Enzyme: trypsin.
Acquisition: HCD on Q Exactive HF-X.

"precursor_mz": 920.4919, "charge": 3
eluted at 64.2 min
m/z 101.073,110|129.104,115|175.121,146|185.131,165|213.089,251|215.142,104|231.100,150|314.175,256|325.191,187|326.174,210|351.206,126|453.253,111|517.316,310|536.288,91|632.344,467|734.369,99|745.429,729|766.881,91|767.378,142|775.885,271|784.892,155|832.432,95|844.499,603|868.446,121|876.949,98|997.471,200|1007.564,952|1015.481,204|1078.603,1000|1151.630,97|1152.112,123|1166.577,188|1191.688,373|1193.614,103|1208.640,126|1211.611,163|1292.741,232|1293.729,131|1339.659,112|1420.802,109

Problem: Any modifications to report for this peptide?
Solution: No.

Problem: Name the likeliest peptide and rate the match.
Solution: ETLNGDADKAPVQQTLAYVLDQTLR, probability 0.99

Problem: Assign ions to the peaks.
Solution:
  175.121 y1 +R
  517.316 y4 +QTL
  632.344 y5 +D
  745.429 y6 +L
  844.499 y7 +V
  1007.564 y8 +Y
  1078.603 y9 +A
  1191.688 y10 +L
  1292.741 y11 +T
  1420.802 y12 +Q
  1151.630 y21++
  1208.640 y22++ +N
  231.100 b2 +ET
  1015.481 b10
  1211.611 b12 +PV
  1339.659 b13 +Q
  734.369 b14++ +Q
  784.892 b15++ +T
  876.949 b17++ +LA
  213.089 b2-H2O
  326.174 b3-H2O
  997.471 b10-H2O
  775.885 b15-H2O++
  832.432 b16-H2O++
  868.446 b17-NH3++
  185.131 int(LA)
  215.142 int(TL)
  325.191 int(PVQ)
  453.253 int(PVQQ)
  101.073 imm. Q

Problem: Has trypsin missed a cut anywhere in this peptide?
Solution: Yes, 1; the enzyme did not cut after K9.

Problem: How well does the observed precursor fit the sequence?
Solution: Calc. m/z 920.4785, error +14.5 ppm.

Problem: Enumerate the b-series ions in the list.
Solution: b2, b10, b12, b13, b14, b15 and b17.

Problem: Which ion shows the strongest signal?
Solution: It is y9 at m/z 1078.603: the last 9 residues (AYVLDQTLR), charge 1+.